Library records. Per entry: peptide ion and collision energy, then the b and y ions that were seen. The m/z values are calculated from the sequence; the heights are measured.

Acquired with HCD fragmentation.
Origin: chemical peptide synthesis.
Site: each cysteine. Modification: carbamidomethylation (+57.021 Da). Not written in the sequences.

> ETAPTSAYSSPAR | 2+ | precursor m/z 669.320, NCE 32
175.119 7 y1
231.098 8 b2
302.135 3 b3
343.209 21 y3
430.241 16 y4
517.273 36 y5
518.757 66 y10++
554.275 11 y11++
680.336 50 y6
751.373 30 y7
838.405 57 y8
939.453 37 y9
1036.506 100 y10
1107.543 17 y11

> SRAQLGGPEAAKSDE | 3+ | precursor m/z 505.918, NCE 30
148.060 7 y1
222.122 2 b4++
307.174 3 b6++
315.178 2 b3
335.685 4 b7++
350.119 1 y3
384.212 5 b8++
423.696 82 y8++
443.236 23 b4
448.733 4 b9++
452.206 8 y9++
478.214 13 y4
484.251 2 b10++
549.251 25 y5
556.320 17 b5
613.342 37 b6
620.289 45 y6
670.363 100 b7
684.847 4 b14++
749.331 18 y7
846.384 11 y8
896.458 5 b9
903.405 5 y9
960.427 4 y10

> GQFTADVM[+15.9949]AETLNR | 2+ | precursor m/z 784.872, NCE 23
175.119 10 y1
186.087 84 b2
289.162 27 y2
333.156 46 b3
402.246 18 y3
434.203 32 b4
503.294 47 y4
505.241 21 b5
532.756 1 y9++
568.274 6 y10++
618.798 19 y11++
620.267 15 b6
632.336 26 y5
692.332 100 y12++
703.373 45 y6
719.336 22 b7
756.362 2 y13++
850.409 75 y7
866.371 10 b8
937.408 6 b9
949.477 37 y8
1064.504 76 y9
1066.451 9 b10
1135.541 58 y10
1167.499 3 b11
1236.589 51 y11
1280.583 3 b12
1383.657 28 y12
1394.626 2 b13

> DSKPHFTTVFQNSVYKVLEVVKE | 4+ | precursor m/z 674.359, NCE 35
148.060 25 y1
203.066 12 b2
276.155 100 y2
283.140 20 b5++
331.161 3 b3
356.674 20 b6++
375.224 25 y3
407.198 24 b7++
430.216 2 b11+++
457.722 21 b8++
472.295 7 y8++
474.292 14 y4
497.241 4 b13+++
507.256 18 b9++
512.287 1 y13+++
553.826 9 y9++
561.310 5 y14+++
565.273 41 b5
580.790 11 b10++
603.335 17 y5
627.316 2 b16+++
644.820 16 b11++
646.877 9 y11++
660.339 5 b17+++
701.841 8 b12++
703.898 19 y12++
712.341 7 b6
716.419 17 y6
741.048 2 b19+++
745.357 11 b13++
756.407 4 y19+++
767.927 13 y13++
788.758 6 y20+++
794.891 5 b14++
813.389 4 b7
815.487 13 y7
841.462 38 y14++
860.467 2 y22+++
876.423 6 b15++
890.996 8 y15++
914.437 7 b8
940.471 3 b16++
941.520 12 y16++
943.582 8 y8
990.005 5 b17++
992.044 9 y17++
1013.505 11 b9
1046.547 4 b18++
1065.578 4 y18++
1106.646 10 y9
1111.068 12 b19++
1160.602 11 b20++
1205.714 2 y10

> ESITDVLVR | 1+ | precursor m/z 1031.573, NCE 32
175.119 46 y1
217.082 3 b2
274.187 6 y2
330.166 6 b3
387.271 9 y3
431.214 3 b4
486.340 100 y4
546.241 18 b5
601.367 6 y5
645.309 12 b6
702.414 2 y6
758.393 7 b7
815.499 3 y7
857.461 1 b8
902.531 17 y8

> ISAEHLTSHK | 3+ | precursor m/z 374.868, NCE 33
147.113 100 y1
201.123 9 b2
284.172 51 y2
361.701 63 y6++
371.204 36 y3
426.222 15 y7++
461.741 30 y8++
472.251 90 y4
505.257 56 y9++
538.262 47 b5
585.336 83 y5
722.394 47 y6
851.437 19 y7

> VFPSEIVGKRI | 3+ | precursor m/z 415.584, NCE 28
132.102 8 y1
247.144 11 b2
288.203 2 y2
407.761 3 y7++
451.277 13 y8++
473.319 15 y4
499.803 100 y9++
572.388 17 y5
573.338 8 y10++
685.472 8 y6
814.515 9 y7
901.547 16 y8

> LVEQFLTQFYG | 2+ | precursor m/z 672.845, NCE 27
213.160 19 b2
239.103 100 y2
342.202 5 b3
386.171 22 y3
470.261 10 b4
514.230 9 y4
615.277 9 y5
617.329 28 b5
728.361 3 y6
730.413 28 b6
831.461 13 b7
959.520 46 b8
1106.588 48 b9

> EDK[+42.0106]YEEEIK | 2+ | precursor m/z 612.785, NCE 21
147.113 32 y1
245.077 5 b2
260.197 20 y2
389.239 16 y3
415.182 17 b3
490.750 33 y7++
518.282 37 y4
548.264 8 y8++
578.246 3 b4
647.325 82 y5
707.288 2 b5
810.388 100 y6
965.373 4 b7
980.494 12 y7
1078.458 3 b8

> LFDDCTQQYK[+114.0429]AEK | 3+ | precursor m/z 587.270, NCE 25
147.113 11 y1
261.160 21 b2
276.155 6 y2
347.193 15 y3
376.187 3 b3
376.701 2 y5++
491.214 3 b4
504.759 1 y7++
555.283 3 y8++
589.330 17 y4
635.298 12 y9++
651.244 3 b5
692.812 13 y10++
750.325 100 y11++
752.394 28 y5
823.859 68 y12++
880.452 23 y6
1008.511 10 y7
1109.559 8 y8

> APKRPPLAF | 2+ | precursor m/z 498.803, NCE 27
166.086 43 y1
169.097 11 b2
237.123 18 y2
297.192 2 b3
324.203 1 b6++
380.745 52 b7++
414.758 15 y7++
416.264 53 b8++
447.260 1 y4
453.293 17 b4
463.285 100 y8++
544.313 27 y5
550.346 2 b5
700.414 15 y6
760.483 26 b7
828.509 28 y7
831.520 25 b8
925.562 7 y8